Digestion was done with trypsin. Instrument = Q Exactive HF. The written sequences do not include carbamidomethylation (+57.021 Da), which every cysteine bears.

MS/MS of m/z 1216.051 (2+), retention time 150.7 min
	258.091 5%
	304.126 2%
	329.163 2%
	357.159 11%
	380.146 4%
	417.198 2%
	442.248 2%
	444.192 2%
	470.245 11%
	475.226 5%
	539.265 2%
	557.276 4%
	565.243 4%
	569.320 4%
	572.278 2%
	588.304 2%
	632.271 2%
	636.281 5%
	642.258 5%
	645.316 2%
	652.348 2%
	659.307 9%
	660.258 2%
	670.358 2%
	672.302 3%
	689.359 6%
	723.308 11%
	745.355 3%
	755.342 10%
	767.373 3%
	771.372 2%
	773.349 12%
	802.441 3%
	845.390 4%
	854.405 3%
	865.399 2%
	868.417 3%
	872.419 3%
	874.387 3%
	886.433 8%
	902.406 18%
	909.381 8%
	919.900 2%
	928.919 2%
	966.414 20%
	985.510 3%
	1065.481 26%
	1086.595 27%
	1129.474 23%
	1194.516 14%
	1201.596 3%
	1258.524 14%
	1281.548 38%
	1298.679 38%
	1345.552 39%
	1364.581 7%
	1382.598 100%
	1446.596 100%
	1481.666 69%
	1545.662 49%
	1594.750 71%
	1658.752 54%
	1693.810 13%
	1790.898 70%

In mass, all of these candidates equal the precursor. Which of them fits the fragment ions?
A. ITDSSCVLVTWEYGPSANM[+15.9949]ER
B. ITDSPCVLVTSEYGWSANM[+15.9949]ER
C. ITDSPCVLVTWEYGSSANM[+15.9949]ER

It's B: ITDSPCVLVTSEYGWSANM[+15.9949]ER. Matches among the b and y ions: 4 for A, 15 for B and 11 for C.

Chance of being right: 99%
Annotation:
y4: 565.243
y5: 636.281
y6: 723.308
y7: 909.381
y8: 966.414
y9: 1129.474
y10: 1258.524
y11: 1345.552
y12: 1446.596
y13: 1545.662
y14: 1658.752
b4: 417.198
b7: 773.349
b8: 886.433
b9: 985.510
y5-CH4SO: 572.278
y6-CH4SO: 659.307
y7-CH4SO: 845.390
y8-CH4SO: 902.406
y9-CH4SO: 1065.481
y10-CH4SO: 1194.516
y11-CH4SO: 1281.548
y12-CH4SO: 1382.598
y13-CH4SO: 1481.666
y14-CH4SO: 1594.750
y15-CH4SO: 1693.810
b7-H2O: 755.342
b8-H2O: 868.417
a7: 745.355
internal-PCV: 357.159
internal-SEY: 380.146
internal-SPCV: 444.192
internal-PCVL: 470.245
internal-PCVLVT: 670.358